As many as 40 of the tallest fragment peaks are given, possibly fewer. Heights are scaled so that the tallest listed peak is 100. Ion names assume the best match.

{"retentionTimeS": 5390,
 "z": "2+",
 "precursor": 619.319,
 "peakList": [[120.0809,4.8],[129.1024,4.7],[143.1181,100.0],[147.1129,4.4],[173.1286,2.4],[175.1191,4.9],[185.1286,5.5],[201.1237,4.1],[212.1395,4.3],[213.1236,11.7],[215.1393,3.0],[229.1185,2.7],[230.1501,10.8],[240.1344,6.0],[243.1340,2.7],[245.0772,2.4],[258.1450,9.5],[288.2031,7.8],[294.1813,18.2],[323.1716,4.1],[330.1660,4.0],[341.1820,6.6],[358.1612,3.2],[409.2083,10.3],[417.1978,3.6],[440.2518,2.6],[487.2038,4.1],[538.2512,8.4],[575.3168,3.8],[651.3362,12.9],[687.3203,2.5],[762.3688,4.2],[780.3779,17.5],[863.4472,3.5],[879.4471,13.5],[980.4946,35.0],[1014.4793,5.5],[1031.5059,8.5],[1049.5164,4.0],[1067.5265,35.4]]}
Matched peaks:
- 120.0809: imm(F)
- 129.1024: y1-H2O+
- 143.1181: a1+
- 147.1129: y1+
- 173.1286: int(TV-CO)
- 201.1237: int(TV)
- 215.1393: int(EL-CO)
- 229.1185: int(VE)
- 230.1501: a2+
- 240.1344: b2-H2O+
- 243.1340: int(EL)
- 245.0772: int(ED)
- 258.1450: b2+
- 294.1813: y2+
- 330.1660: int(TVE)
- 341.1820: b3-H2O+
- 358.1612: int(LED)
- 409.2083: y3+
- 417.1978: int(STVE)
- 440.2518: b4-H2O+
- 487.2038: int(ELED)
- 538.2512: y4+
- 651.3362: y5+
- 762.3688: y6-H2O+
- 780.3779: y6+
- 879.4471: y7+
- 980.4946: y8+
- 1049.5164: y9-H2O+
- 1067.5265: y9+
Rank 1: (+57.02)-ISTVELEDFK
Estimated confidence: 80%
Other candidates: another sequence or form [20%]
Observed mass: 1236.623 Da

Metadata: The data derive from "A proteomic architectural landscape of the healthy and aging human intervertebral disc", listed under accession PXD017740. In terms of species, the sample is from Homo sapiens. Conditions of this sample: material: intervertebral disc; extract: 4M guanidine hydrochloride extract, tryptic peptides; fraction: high pH reversed-phase fraction 2. Digestion protease: trypsin. Instrument and fragmentation method: Orbitrap Fusion Lumos, HCD.